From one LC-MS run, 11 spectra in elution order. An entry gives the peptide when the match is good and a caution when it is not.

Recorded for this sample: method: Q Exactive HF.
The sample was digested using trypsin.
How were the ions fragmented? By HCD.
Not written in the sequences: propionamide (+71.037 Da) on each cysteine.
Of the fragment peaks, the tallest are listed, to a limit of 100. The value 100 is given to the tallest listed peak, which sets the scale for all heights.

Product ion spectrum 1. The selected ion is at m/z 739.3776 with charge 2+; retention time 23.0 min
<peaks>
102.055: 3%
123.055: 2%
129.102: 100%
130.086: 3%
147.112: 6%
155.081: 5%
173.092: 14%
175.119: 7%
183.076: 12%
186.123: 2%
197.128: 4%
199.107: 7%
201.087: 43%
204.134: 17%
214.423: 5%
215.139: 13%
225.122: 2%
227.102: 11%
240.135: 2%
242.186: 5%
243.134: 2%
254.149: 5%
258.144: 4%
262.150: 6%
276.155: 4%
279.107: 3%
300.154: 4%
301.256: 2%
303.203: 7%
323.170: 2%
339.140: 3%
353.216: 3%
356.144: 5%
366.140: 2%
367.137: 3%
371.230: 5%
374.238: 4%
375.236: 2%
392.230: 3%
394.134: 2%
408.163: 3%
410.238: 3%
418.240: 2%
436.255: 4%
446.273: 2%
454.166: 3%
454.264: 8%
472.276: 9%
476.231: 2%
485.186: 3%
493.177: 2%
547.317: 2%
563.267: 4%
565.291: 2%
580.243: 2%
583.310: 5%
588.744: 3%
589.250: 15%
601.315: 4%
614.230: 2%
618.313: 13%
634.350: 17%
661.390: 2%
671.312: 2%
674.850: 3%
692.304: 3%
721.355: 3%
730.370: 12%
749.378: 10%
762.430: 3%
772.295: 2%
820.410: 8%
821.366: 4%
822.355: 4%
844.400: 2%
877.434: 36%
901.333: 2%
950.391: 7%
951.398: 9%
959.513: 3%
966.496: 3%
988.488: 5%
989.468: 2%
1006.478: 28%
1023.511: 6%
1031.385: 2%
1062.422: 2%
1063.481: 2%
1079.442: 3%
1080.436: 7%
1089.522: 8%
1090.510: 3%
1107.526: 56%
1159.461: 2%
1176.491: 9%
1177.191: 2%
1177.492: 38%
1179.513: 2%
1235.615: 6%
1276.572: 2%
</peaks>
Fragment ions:
175.12  y1 +R
262.15  y2 +S
375.24  y3 +I
446.27  y4 +A
547.32  y5 +T
634.35  y6 +S
749.38  y7 +D
820.41  y8 +A
877.43  y9 +G
1006.48  y10 +E
1107.53  y11 +T
1235.62  y12 +K
618.31  y12^2
674.85  y13^2 +L
243.13  b2 +EL
371.23  b3 +K
472.28  b4 +T
601.32  b5 +E
844.40  b8 +GAD
989.47  y10-NH3
1089.52  y11-H2O
1090.51  y11-NH3
225.12  b2-H2O
353.22  b3-H2O
454.26  b4-H2O
583.31  b5-H2O
102.06  a1
215.14  a2
730.37  p-H2O^2
Peptide candidates:
1) ELKTEGADSTAISR (99%)
Monoisotopic mass: 1476.7420 Da | Precursor error: -0.9 ppm | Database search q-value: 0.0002

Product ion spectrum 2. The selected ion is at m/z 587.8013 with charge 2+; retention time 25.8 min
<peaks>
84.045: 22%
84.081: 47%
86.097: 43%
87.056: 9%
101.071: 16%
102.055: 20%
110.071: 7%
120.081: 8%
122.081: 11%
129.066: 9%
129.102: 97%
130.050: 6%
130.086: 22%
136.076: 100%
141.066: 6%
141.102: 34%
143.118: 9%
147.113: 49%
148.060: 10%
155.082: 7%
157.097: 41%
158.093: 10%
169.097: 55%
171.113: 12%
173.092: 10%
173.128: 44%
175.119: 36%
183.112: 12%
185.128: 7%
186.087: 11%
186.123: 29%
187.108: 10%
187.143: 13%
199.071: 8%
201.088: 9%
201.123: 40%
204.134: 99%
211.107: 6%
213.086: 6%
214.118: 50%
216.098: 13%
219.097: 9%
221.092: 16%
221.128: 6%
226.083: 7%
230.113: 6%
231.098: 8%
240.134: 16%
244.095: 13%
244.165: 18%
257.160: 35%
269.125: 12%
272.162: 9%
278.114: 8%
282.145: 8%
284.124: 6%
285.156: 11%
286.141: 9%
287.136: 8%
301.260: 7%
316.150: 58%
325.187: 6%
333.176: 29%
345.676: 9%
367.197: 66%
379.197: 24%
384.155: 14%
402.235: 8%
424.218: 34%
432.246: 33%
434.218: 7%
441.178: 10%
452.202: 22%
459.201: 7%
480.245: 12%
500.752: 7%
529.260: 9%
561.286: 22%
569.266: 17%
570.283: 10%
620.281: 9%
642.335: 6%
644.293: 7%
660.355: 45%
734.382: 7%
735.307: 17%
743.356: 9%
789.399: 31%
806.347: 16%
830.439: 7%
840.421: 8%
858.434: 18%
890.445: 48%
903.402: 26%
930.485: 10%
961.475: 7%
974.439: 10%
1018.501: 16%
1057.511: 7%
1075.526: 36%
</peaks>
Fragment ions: none made
Peptide candidates: unassigned

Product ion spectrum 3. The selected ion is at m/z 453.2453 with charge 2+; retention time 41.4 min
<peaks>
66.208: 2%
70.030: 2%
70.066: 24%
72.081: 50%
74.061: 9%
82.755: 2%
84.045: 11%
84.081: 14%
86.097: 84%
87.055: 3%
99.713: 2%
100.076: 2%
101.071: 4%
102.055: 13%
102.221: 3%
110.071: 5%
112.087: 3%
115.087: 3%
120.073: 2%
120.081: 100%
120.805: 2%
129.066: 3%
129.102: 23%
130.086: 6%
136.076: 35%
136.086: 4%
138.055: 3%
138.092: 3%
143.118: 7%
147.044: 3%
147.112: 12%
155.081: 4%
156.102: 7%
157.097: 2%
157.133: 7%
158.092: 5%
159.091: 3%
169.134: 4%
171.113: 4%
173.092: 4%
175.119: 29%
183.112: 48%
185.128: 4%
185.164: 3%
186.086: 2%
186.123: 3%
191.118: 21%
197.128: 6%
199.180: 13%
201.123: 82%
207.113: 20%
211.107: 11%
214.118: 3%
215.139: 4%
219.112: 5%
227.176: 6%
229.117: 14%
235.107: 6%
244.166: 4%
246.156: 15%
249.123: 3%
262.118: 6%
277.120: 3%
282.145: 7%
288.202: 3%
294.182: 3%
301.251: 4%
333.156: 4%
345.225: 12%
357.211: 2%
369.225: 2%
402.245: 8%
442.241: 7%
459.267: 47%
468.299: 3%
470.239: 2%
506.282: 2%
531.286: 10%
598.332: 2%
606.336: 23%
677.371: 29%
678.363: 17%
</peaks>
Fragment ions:
175.12  y1 +R
246.16  y2 +A
345.23  y3 +V
459.27  y4 +N
606.34  y5 +F
677.37  y6 +A
229.12  b2 +EV
158.09  y1-NH3
442.24  y4-NH3
211.11  b2-H2O
282.15  b3-H2O
102.06  a1
201.12  a2
143.12  internal VA-CO
171.11  internal VA
186.12  internal NV-CO
191.12  internal AF-CO
214.12  internal NV
219.11  internal AF
262.12  internal FN
333.16  internal AFN
72.08  Imm-V
84.05  Imm-E-H2O
87.06  Imm-N
112.09  Imm-R-NH3
120.08  Imm-F
Peptide candidates:
1) EVAFNVAR (95%)
Monoisotopic mass: 904.4767 Da | Precursor error: -0.7 ppm | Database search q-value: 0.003

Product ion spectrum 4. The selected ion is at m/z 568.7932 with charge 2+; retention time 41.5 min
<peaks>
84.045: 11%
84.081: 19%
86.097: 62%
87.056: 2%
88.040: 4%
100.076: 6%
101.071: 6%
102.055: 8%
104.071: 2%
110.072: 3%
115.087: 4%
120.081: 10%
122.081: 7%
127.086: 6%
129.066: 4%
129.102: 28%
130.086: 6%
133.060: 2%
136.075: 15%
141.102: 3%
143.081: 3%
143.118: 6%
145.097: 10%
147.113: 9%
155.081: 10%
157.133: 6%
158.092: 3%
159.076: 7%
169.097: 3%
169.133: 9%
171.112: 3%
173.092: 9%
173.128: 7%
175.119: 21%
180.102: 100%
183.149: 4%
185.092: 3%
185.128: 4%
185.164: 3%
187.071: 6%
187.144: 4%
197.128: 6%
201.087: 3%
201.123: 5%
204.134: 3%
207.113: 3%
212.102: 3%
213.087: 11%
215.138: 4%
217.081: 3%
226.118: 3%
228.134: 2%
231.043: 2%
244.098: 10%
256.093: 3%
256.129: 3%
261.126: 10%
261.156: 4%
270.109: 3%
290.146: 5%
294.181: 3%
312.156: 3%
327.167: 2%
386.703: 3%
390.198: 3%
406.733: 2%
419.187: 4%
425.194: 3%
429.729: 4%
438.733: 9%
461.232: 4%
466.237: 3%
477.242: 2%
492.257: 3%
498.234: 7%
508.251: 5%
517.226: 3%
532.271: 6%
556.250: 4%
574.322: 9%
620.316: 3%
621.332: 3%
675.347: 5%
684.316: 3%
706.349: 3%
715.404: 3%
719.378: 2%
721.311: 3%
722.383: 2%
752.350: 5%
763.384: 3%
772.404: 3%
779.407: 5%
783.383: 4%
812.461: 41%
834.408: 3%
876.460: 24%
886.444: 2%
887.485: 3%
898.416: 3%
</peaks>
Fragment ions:
175.12  y1 +R
508.25  y4 +SVM(+15.99)
621.33  y5 +I
722.38  y6 +T
779.41  y7 +G
876.46  y8 +P
438.73  y8^2
261.13  b2 +LM(+15.99)
158.09  y1-NH3
715.40  y7-CH4SO
812.46  y8-CH4SO
406.73  y8-CH4SO^2
429.73  y8-H2O^2
197.13  b2-CH4SO
294.18  b3-CH4SO
498.23  b5-H2O
256.13  internal PGT
86.10  Imm-L/I
Peptide candidates:
1) LM(+15.99)PGTISVM(+15.99)R (75%)

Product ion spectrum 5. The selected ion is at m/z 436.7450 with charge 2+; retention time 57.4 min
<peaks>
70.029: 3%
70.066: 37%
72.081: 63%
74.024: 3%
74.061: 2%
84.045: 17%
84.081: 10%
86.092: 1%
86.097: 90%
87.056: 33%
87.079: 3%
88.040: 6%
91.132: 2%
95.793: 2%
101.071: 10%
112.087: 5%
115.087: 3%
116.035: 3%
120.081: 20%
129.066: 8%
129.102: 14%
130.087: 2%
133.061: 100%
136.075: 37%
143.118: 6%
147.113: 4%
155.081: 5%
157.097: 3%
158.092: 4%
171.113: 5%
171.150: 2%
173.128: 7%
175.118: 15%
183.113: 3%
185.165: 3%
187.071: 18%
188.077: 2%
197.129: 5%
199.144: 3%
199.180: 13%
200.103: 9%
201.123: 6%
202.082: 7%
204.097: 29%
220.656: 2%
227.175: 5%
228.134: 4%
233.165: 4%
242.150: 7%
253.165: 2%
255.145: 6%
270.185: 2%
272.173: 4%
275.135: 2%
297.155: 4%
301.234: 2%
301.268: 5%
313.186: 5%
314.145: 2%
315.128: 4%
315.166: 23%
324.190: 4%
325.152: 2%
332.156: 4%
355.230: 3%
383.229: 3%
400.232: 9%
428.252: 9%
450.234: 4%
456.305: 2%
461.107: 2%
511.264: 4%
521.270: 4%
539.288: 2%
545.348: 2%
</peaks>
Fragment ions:
133.06  y1 +N
204.10  y2 +A
275.14  y3 +A
332.16  y4 +G
201.12  b2 +IS
315.17  b3 +N
428.25  b4 +L
116.04  y1-NH3
187.07  y2-NH3
314.15  y4-H2O
315.13  y4-NH3
183.11  b2-H2O
297.16  b3-H2O
173.13  a2
200.10  internal GAA
242.15  internal LGA
313.19  internal LGAA
86.10  Imm-L/I
87.06  Imm-N
188.08  y2-NH3 isotope
Peptide candidates:
1) ISNLLGAAN (95%)
Monoisotopic mass: 871.4763 Da | Precursor error: -1.0 ppm | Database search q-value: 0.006

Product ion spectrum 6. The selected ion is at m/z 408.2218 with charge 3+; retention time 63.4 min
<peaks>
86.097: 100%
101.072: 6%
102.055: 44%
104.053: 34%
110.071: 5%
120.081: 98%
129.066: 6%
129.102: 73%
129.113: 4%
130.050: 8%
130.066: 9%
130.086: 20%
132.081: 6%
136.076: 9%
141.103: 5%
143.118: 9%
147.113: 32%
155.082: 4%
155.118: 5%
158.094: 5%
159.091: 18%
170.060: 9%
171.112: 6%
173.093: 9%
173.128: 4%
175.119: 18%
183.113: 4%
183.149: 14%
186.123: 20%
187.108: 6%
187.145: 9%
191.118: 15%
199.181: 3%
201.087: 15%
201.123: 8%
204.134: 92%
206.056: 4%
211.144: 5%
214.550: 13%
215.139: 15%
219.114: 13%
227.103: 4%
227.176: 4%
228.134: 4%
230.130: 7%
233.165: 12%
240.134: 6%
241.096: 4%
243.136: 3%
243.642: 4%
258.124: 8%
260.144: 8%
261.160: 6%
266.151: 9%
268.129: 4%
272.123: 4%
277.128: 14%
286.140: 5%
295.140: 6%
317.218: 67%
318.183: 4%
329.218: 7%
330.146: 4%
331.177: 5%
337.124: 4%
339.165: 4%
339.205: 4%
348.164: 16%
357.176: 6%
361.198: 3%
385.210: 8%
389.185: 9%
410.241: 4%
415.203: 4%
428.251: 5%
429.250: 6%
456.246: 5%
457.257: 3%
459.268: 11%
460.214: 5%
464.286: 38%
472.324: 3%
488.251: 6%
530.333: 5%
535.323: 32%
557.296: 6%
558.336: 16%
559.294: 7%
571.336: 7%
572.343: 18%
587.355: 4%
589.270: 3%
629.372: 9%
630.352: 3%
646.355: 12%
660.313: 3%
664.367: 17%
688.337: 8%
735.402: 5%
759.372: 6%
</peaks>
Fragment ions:
147.11  y1 +K
204.13  y2 +G
317.22  y3 +L
464.29  y4 +F
535.32  y5 +A
664.37  y6 +E
735.40  y7 +A
260.14  b2 +MK
389.19  b3 +E
488.25  b4 +V
559.29  b5 +A
688.34  b6 +E
759.37  b7 +A
129.10  y1-H2O
130.09  y1-NH3
186.12  y2-H2O
187.11  y2-NH3
646.36  y6-H2O
143.12  internal VA-CO
171.11  internal VA
173.09  internal AE-CO
191.12  internal AF-CO
201.09  internal AE
219.11  internal AF
233.17  internal FL-CO
261.16  internal FL
272.12  internal AEA
318.18  internal FLG
428.25  internal KEVA
86.10  Imm-L/I
102.06  Imm-E
104.05  Imm-M
120.08  Imm-F
Peptide candidates:
1) MKEVAEAFLGK (99%)
Monoisotopic mass: 1221.6427 Da | Precursor error: +0.7 ppm | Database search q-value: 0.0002

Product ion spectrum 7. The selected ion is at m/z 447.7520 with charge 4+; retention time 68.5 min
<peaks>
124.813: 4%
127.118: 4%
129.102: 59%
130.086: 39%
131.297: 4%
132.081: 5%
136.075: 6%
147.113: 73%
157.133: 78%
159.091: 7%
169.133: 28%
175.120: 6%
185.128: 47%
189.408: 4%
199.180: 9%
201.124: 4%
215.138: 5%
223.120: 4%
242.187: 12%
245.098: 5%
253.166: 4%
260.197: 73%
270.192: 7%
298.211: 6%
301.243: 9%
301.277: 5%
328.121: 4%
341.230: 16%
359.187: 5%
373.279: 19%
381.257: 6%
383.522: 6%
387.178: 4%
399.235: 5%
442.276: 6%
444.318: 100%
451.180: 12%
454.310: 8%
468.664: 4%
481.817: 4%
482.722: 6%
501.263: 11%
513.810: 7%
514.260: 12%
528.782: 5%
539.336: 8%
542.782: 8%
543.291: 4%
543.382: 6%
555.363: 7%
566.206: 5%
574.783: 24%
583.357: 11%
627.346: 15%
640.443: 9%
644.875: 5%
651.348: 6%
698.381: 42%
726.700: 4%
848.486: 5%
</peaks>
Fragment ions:
147.11  y1 +K
260.20  y2 +L
373.28  y3 +L
444.32  y4 +A
543.38  y5 +V
640.44  y6 +P
185.13  b2 +AL
341.23  b3 +R
454.31  b4 +L
583.36  b5 +E
698.38  b6 +D
501.26  b8^2 +M(+15.99)R
574.78  b9^2 +M(+15.99)
383.52  b9^3
129.10  y1-H2O
130.09  y1-NH3
242.19  y2-H2O
157.13  a2
555.36  a5
270.19  internal LR
298.21  internal ALL
399.24  internal RLE
451.18  internal M(+15.99)RM(+15.99)
514.26  internal RLED
566.21  internal DM(+15.99)RM(+15.99)
Peptide candidates:
1) ALRLEDM(+15.99)RM(+15.99)PVALLK (99%)
Monoisotopic mass: 1786.9797 Da | Precursor error: -0.5 ppm | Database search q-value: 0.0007

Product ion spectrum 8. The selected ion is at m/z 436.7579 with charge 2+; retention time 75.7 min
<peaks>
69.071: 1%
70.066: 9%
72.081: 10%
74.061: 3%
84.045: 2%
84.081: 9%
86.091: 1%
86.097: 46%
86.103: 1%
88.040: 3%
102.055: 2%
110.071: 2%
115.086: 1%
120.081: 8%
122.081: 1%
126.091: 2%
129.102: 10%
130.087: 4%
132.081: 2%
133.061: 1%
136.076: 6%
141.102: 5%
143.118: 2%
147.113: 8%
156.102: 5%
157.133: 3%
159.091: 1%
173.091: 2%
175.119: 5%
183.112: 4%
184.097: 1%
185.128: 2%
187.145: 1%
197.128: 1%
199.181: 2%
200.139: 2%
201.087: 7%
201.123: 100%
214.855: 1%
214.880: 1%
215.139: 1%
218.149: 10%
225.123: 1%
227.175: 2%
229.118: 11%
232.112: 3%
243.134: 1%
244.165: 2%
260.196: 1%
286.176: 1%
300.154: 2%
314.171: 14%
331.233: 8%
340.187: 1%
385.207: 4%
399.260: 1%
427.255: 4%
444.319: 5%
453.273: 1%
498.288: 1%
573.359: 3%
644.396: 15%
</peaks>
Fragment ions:
147.11  y1 +K
218.15  y2 +A
331.23  y3 +L
644.40  y6 +VVD
229.12  b2 +VE
427.26  b4 +VV
129.10  y1-H2O
130.09  y1-NH3
200.14  y2-H2O
201.12  a2
399.26  a4
157.13  internal LA-CO
185.13  internal LA
300.15  internal DLA
314.17  internal VVD
72.08  Imm-V
84.05  Imm-E-H2O
84.08  Imm-K-NH3
86.10  Imm-L/I
88.04  Imm-D
102.06  Imm-E
Peptide candidates:
1) VEVVDLAK (60%)

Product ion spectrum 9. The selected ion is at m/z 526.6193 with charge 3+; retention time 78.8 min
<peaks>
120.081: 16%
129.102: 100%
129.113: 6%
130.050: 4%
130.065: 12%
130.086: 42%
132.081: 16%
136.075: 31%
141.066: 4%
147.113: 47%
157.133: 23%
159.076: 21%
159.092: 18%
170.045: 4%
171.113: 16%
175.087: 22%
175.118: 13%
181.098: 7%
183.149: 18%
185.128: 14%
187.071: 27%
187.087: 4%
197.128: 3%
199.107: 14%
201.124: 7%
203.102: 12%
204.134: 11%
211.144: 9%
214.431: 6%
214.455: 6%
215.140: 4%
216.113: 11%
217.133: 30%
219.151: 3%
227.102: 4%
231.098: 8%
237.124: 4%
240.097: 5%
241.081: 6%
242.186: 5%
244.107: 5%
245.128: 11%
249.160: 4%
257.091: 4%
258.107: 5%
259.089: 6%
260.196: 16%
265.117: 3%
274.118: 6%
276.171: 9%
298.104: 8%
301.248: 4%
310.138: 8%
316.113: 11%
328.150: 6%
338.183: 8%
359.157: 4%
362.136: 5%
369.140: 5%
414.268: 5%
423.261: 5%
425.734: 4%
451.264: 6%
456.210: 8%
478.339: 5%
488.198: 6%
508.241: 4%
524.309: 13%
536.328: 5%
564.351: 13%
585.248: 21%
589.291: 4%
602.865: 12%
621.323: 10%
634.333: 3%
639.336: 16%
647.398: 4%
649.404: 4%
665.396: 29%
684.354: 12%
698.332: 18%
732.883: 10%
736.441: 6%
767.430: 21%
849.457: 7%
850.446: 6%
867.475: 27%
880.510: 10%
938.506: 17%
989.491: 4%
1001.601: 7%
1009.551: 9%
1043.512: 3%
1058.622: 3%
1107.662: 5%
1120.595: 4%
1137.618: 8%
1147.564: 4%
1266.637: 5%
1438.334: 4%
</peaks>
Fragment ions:
147.11  y1 +K
260.20  y2 +I
423.26  y3 +Y
524.31  y4 +T
639.34  y5 +D
767.43  y6 +K
880.51  y7 +I
1009.55  y8 +E
1137.62  y9 +Q
1266.64  y10 +E
684.35  y11^2 +T
732.88  y12^2 +P
211.14  b2 +LP
698.33  b6
129.10  y1-H2O
130.09  y1-NH3
242.19  y2-H2O
621.32  y5-H2O
1120.60  y9-NH3
183.15  a2
310.14  internal PTE-H2O
328.15  internal PTE
359.16  internal TEQ
456.21  internal PTEQ
488.20  internal TEQE
508.24  internal KDTY
585.25  internal PTEQE
136.08  Imm-Y
Peptide candidates:
1) LPTEQEIKDTYIK (99%)
Monoisotopic mass: 1576.8348 Da | Precursor error: +0.8 ppm | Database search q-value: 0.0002

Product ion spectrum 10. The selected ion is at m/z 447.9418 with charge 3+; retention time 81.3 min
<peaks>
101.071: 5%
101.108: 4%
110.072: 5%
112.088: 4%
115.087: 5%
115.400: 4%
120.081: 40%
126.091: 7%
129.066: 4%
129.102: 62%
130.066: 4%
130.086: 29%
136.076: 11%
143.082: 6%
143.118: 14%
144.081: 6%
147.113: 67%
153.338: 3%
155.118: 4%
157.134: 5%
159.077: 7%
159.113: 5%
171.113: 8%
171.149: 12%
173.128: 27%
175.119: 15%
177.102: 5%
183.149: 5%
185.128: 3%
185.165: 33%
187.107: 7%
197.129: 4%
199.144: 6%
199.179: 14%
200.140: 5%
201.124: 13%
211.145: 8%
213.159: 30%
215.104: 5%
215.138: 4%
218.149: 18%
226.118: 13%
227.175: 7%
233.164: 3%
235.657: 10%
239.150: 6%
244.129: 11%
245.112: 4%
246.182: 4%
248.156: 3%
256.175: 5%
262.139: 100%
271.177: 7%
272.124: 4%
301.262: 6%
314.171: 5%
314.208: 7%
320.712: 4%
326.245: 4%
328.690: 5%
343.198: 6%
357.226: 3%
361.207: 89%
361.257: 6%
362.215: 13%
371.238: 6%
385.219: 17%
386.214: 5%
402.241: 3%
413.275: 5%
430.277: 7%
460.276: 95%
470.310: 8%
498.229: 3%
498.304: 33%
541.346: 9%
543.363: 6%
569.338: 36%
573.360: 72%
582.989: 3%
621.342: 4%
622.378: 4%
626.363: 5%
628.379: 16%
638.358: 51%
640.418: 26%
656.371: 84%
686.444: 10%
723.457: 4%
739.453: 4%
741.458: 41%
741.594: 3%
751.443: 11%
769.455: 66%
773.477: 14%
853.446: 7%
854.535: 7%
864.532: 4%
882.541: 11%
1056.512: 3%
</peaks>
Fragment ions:
147.11  y1 +K
262.14  y2 +D
361.21  y3 +V
460.28  y4 +V
573.36  y5 +L
686.44  y6 +L
773.48  y7 +S
256.18  b2 +VR
385.22  b3 +E
498.30  b4 +I
569.34  b5 +A
656.37  b6 +S
328.69  b6^2
769.46  b7 +L
882.54  b8 +L
129.10  y1-H2O
130.09  y1-NH3
244.13  y2-H2O
245.11  y2-NH3
343.20  y3-H2O
239.15  b2-NH3
120.08  b2-NH3^2
638.36  b6-H2O
751.44  b7-H2O
864.53  b8-H2O
357.23  a3
470.31  a4
541.35  a5
628.38  a6
741.46  a7
157.13  internal IA-CO
159.08  internal AS
171.15  internal VV-CO
173.13  internal SL-CO
185.13  internal IA
185.17  internal LV-CO
187.11  internal VD-CO
199.14  internal VV
199.18  internal LL-CO
201.12  internal SL
213.16  internal LV
215.10  internal VD
227.18  internal LL
314.17  internal EIA
314.21  internal SLL
326.25  internal LLV
413.28  internal SLLV
101.11  Imm-K
112.09  Imm-R-NH3
Peptide candidates:
1) VREIASLLVVDK (99%)
Monoisotopic mass: 1340.8028 Da | Precursor error: +0.6 ppm | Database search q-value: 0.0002

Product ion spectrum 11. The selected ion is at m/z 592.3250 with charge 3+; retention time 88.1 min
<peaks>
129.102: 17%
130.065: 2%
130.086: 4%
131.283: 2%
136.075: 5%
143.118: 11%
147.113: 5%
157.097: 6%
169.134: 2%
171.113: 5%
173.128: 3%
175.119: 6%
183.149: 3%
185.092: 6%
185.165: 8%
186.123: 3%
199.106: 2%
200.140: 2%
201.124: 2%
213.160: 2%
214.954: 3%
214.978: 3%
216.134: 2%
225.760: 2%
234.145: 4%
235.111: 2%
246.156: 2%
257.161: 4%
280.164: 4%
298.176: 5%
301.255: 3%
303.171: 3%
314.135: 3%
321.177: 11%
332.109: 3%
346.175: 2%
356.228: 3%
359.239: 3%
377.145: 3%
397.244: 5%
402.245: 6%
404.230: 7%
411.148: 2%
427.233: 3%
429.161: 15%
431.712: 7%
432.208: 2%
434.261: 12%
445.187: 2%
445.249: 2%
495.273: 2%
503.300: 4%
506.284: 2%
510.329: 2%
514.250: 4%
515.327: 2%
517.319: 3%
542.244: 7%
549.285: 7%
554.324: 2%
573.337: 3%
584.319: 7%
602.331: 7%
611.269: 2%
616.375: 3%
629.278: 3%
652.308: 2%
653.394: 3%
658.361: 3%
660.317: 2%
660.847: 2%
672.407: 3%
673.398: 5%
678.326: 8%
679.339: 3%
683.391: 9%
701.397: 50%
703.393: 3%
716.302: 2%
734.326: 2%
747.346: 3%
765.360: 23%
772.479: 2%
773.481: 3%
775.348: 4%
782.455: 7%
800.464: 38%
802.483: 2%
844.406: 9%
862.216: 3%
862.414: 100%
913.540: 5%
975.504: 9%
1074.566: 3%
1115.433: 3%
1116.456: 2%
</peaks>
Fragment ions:
147.11  y1 +K
234.15  y2 +S
321.18  y3 +S
434.26  y4 +L
549.29  y5 +D
678.33  y6 +E
765.36  y7 +S
862.41  y8 +P
431.71  y8^2
975.50  y9 +L
1074.57  y10 +V
257.16  b3 +AGK
404.23  b4 +F
602.33  b6 +PT
701.40  b7 +V
800.46  b8 +V
913.54  b9 +L
129.10  y1-H2O
130.09  y1-NH3
216.13  y2-H2O
303.17  y3-H2O
660.32  y6-H2O
747.35  y7-H2O
844.41  y8-H2O
584.32  b6-H2O
683.39  b7-H2O
782.46  b8-H2O
157.10  internal PS-CO
171.11  internal PT-CO
173.13  internal TV-CO
185.09  internal PS
185.17  internal VL-CO
186.12  internal GK
199.11  internal PT
201.12  internal TV
213.16  internal VL
280.16  internal PTV-H2O
298.18  internal PTV
314.14  internal PSE
332.11  internal SED
346.18  internal FPT
397.24  internal PTVV
429.16  internal PSED
510.33  internal PTVVL
542.24  internal PSEDL
629.28  internal PSEDLS
Peptide candidates:
1) AGKFPTVVLPSEDLSSK (99%)
Monoisotopic mass: 1773.9513 Da | Precursor error: +1.1 ppm | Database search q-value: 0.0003